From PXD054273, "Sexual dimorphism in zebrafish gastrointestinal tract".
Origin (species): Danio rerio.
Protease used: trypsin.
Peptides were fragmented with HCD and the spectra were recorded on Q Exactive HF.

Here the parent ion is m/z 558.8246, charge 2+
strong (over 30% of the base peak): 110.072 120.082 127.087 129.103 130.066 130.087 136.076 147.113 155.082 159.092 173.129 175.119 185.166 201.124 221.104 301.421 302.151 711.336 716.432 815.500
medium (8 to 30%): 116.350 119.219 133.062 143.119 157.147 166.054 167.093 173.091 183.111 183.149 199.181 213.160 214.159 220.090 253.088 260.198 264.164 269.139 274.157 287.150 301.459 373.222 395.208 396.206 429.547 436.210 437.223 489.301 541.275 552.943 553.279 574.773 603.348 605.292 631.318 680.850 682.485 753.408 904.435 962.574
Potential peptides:
1. GPFVLNGATIK (prob. 0.99)
Modifications: none; Molecular formula: C52H85N13O14; Share of listed intensity explained: 36%; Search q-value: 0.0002; Source protein: Uncharacterized protein col6a3 isoform X1 (col6a3, A0AC58GGD6); Protein positions: 12493-12503
Peaks accounted for: imm(F) = 120.08, a2 = 127.09, y1-H2O = 129.10, y1-NH3 = 130.09, y1 = 147.11, b2 = 155.08, y2 = 260.20, a3 = 274.16, b3 = 302.15, y5 = 489.30, y6 = 603.35, y7 = 716.43, y8 = 815.50, y9 = 962.57